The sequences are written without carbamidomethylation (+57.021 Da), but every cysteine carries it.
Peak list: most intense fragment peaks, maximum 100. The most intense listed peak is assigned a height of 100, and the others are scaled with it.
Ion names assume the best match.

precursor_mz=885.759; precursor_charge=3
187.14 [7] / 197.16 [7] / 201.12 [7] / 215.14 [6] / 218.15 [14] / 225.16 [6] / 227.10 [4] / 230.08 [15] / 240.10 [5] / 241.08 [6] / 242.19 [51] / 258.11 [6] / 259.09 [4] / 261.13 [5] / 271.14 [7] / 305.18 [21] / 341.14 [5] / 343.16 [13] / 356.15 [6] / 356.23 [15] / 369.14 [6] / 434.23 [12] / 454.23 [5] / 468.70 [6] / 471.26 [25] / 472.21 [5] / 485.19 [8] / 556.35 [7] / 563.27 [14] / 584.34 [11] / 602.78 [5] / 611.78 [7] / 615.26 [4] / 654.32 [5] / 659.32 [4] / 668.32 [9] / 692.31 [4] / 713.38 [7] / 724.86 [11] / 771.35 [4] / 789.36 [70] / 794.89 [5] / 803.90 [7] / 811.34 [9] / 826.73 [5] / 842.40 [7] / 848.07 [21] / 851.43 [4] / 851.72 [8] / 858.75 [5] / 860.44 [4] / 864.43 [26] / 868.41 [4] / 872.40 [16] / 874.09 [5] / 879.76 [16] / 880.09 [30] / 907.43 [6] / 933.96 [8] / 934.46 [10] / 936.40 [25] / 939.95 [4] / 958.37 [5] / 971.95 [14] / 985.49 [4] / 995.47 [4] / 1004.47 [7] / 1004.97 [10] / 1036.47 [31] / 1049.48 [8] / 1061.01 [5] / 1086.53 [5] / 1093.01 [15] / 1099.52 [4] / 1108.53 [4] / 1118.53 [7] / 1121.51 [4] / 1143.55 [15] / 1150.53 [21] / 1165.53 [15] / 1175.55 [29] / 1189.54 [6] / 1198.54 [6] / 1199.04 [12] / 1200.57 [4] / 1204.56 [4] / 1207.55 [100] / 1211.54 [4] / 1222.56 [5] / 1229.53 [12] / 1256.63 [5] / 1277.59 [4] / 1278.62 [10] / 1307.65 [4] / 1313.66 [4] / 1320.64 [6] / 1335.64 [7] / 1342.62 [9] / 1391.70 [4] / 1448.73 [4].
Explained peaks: 218.15 y2, 305.18 y3, 434.23 y4, 563.27 y5, 692.31 y6, 789.36 y7, 936.40 y8, 468.70 y8^2+, 1049.48 y9, 1150.53 y10, 1207.55 y11, 1320.64 y12, 907.43 y16^2+, 971.95 y17^2+, 1036.47 y18^2+, 1093.01 y19^2+, 848.07 y22^3+, 242.19 b2, 356.23 b3, 471.26 b4, 584.34 b5, 713.38 b6, 1121.51 b9, 1222.56 b10, 611.78 b10^2+, 1335.64 b11, 668.32 b11^2+, 1448.73 b12, 724.86 b12^2+, 803.90 b14^2+, 860.44 b15^2+, 933.96 b16^2+, 201.12 y2-NH3, 771.35 y7-H2O, 872.40 y8-CH4SO, 985.49 y9-CH4SO, 1086.53 y10-CH4SO, 1143.55 y11-CH4SO, 1189.54 y11-H2O, 1256.63 y12-CH4SO, 939.95 y17-CH4SO^2+, 1004.47 y18-CH4SO^2+, 1061.01 y19-CH4SO^2+, 1198.54 y21-H2O^2+, 1199.04 y21-NH3^2+, 225.16 b2-NH3, 454.23 b4-NH3, 602.78 b10-H2O^2+, 659.32 b11-H2O^2+, 794.89 b14-H2O^2+, 556.35 a5, 1307.65 a11, 864.43 parent-CH4SO^3+, 879.76 parent-H2O^3+, 880.09 parent-NH3^3+, 187.14 internal TL-CO, 215.14 internal TL, 227.10 internal PE, 230.08 internal ND, 240.10 internal EQ-H2O, 241.08 internal EE-H2O, 258.11 internal EQ, 259.09 internal EE, 261.13 internal IM[Oxidation], 343.16 internal NDI, 356.15 internal PEE, 472.21 internal NDIE, 485.19 internal PEEE, 934.46 b16^2+ isotope, 1004.97 y18-CH4SO^2+ isotope
Proposed peptides:
* LKNDIEEQETLLGTIM[Oxidation]PEEESAK plus a sodium ion in place of a proton (+21.982 Da), site not determined	strong, 90%
Species: Homo sapiens

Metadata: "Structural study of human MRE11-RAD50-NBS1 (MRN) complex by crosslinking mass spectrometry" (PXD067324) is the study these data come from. Sample organism: Homo sapiens. Crosslinking mass spectrometry of purified recombinant human MRE11-RAD50-NBS1 (MRN) complex bound to DNA in the presence of ATM, to support cryo-EM structural models of DNA end sensing. One crosslinked gel sample was injected twice with two stepped collision energy settings. Recorded for this sample: material: purified recombinant MRN complex with ATM and DNA; strain: Expi293F (expression host); treatment: BS3 crosslinking with 80 bp dsDNA, ATP and ATM; extract: in-gel trypsin digest. Protease for the digest: trypsin. Measurements were performed with Orbitrap Exploris 480 as the instrument. Note that fragments of known charge are reported as if singly charged.